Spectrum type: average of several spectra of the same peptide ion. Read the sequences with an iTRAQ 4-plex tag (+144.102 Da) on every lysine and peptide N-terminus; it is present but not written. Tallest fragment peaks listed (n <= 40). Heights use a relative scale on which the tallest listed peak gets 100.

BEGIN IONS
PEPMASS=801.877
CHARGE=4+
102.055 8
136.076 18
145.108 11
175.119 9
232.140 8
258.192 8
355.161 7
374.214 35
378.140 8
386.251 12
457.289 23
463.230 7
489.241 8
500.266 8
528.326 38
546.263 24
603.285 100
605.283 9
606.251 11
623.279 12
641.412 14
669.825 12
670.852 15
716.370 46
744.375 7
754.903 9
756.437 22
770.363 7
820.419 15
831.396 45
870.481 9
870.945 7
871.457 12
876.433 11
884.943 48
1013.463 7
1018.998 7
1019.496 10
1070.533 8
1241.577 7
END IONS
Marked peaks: y1 +R at 175.119, y2 +G at 232.140, y4 +AA at 374.214, y5 +D at 489.241, y6 +G at 546.263, y7 +G at 603.285, y8 +L at 716.370, y9 +D at 831.396, b1 +L at 258.192, b2 +Q at 386.251, b3 +A at 457.289, b4 +A at 528.326, b5 +L at 641.412, b6 +D at 756.437, b7 +N at 870.481, b12++ at 670.852, b14++ +PA at 754.903, b15++ +M at 820.419, b16++ +E at 884.943, b19++ +PGN at 1018.998, y14-H3PO4 at 1241.577, y15-H3PO4++ at 669.825, b16-NH3++ at 876.433, imm(E) at 102.055, intact tag at 145.108, b19++ M+1 at 1019.496
Leading candidate: LQAALDNEAGGRPAMEPGNGS(ph)LDLGGDAAGR
Certainty: very strong, 99%
Chemical formula: C125[13C]3H211N41[15N]O50PS
Protein match: Heterogeneous nuclear ribonucleoprotein U (Hnrnpu, Q8VEK3)

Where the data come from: Sample: Mus musculus. Ion dissociation was performed by HCD.